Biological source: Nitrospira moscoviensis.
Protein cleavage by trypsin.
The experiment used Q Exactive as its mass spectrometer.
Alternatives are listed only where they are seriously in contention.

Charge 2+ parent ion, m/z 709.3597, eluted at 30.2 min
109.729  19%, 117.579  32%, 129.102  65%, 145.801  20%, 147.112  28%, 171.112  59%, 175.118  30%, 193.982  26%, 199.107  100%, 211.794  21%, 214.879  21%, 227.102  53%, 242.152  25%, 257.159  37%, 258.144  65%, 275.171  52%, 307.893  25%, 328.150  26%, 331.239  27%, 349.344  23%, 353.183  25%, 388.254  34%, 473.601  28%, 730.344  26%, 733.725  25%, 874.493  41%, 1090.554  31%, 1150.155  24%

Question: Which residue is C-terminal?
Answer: It is lysine (K).

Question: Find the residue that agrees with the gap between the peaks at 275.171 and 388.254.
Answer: Between the peaks lies a gap of 113.083, matching leucine or isoleucine (L/I), for which the residue mass is 113.084.

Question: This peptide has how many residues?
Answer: The peptide has 13 residues.

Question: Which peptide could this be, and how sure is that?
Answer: TPETDTSGQLIQK, firm, 99%

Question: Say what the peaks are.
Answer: 147.112 y1, 275.171 y2, 388.254 y3, 874.493 y8, 199.107 b2, 328.150 b3, 129.102 y1-18, 257.159 y2-18, 258.144 y2-17, 171.112 a2, 227.102 int. PE

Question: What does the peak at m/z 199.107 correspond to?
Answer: m/z 199.107 is assigned as b2, that is, the first 2 residues (TP), charge 1+.

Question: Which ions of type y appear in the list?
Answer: y1, y2, y3 and y8.

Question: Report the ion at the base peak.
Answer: m/z 199.107 corresponds to b2, i.e. the first 2 residues (TP), charge 1+.